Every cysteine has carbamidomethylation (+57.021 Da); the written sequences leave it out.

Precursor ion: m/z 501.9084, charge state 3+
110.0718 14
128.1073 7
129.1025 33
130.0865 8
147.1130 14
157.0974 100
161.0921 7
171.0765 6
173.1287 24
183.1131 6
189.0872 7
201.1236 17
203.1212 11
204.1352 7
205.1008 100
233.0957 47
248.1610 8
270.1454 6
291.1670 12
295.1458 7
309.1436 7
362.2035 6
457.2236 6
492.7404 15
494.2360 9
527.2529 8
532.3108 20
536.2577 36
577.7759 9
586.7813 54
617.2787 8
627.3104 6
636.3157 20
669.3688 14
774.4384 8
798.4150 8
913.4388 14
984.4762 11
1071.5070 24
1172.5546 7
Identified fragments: 147.1130 y1 | 248.1610 y2 | 362.2035 y3 | 532.3108 y5 | 669.3688 y6 | 798.4150 y7 | 913.4388 y8 | 457.2236 y8^2+ | 984.4762 y9 | 492.7404 y9^2+ | 1071.5070 y10 | 536.2577 y10^2+ | 1172.5546 y11 | 586.7813 y11^2+ | 636.3157 y12^2+ | 233.0957 b2 | 129.1025 y1-18 | 130.0865 y1-17 | 527.2529 y10-18^2+ | 577.7759 y11-18^2+ | 627.3104 y12-18^2+ | 205.1008 a2 | 161.0921 int(TS-28) | 171.0765 int(TS-18) | 173.1287 int(VT-28) | 183.1131 int(VT-18) | 189.0872 int(TS) | 201.1236 int(VT) | 110.0718 H immonium
Top candidate: TMVTSADEHGLNTK (prob. 0.99)
Modifications: none | Chemical formula: C61H102N18O24S | Theoretical neutral mass: 1502.7035 Da | Mass error: -0.1 ppm | Intensity explained: 75% | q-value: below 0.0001 | Order not fixed by the main ion series: T1-M2, G10-L11

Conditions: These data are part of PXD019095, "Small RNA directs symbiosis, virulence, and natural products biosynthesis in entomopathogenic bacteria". Organism of origin: Photorhabdus laumondii. Protease: trypsin. The peptides were measured on Q Exactive.